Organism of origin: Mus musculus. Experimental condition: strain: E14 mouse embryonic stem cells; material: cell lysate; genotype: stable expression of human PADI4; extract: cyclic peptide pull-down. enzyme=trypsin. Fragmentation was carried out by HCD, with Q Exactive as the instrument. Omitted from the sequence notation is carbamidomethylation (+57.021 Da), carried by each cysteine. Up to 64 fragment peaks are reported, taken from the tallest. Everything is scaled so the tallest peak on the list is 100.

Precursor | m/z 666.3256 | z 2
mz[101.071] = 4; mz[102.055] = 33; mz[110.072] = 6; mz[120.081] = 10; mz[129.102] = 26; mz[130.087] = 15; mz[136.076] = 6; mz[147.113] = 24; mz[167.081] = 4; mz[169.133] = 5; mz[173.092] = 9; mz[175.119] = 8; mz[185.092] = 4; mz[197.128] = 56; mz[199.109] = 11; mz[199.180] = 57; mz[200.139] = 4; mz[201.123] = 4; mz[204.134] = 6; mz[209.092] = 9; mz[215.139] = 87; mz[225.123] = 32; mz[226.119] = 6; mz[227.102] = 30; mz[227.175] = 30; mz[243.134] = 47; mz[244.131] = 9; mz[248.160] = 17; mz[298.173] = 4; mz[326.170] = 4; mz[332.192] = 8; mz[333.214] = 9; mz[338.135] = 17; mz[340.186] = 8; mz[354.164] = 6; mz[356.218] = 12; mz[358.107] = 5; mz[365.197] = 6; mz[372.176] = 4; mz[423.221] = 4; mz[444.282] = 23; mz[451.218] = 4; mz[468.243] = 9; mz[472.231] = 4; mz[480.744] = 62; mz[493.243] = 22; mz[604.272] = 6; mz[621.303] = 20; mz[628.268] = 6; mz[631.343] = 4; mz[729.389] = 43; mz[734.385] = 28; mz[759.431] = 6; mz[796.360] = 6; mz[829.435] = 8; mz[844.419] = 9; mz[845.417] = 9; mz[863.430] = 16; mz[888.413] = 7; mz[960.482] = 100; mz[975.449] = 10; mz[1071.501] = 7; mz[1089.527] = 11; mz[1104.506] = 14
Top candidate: ELEPELQCSVK (90%)
Modified residues: only the fixed ones
Share of listed intensity explained: 59%
Cleavages seen: 8 of 10
Source protein: LINE-1 type transposase domain-containing protein 1 (L1td1, Q587J6)
Order taken from the database: E1-L2, S9-V10
Assigned peaks:
| m/z | ion |
|---|---|
| 101.071 | imm(Q) |
| 102.055 | a_1 |
| 129.102 | y_1-H2O |
| 130.087 | y_1-NH3 |
| 147.113 | y_1 |
| 199.109 | internal EP-CO |
| 209.092 | internal EP-H2O |
| 215.139 | a_2 |
| 225.123 | b_2-H2O |
| 227.102 | internal EP |
| 243.134 | b_2 |
| 333.214 | y_3 |
| 340.186 | internal LEP |
| 354.164 | b_3-H2O |
| 372.176 | b_3 |
| 451.218 | b_4-H2O |
| 468.243 | internal PELQ |
| 472.231 | y_8-NH3^2+ |
| 480.744 | y_8^2+ |
| 493.243 | y_4 |
| 604.272 | y_5-NH3 |
| 621.303 | y_5 |
| 734.385 | y_6 |
| 845.417 | y_7-H2O |
| 863.430 | y_7 |
| 960.482 | y_8 |
| 1089.527 | y_9 |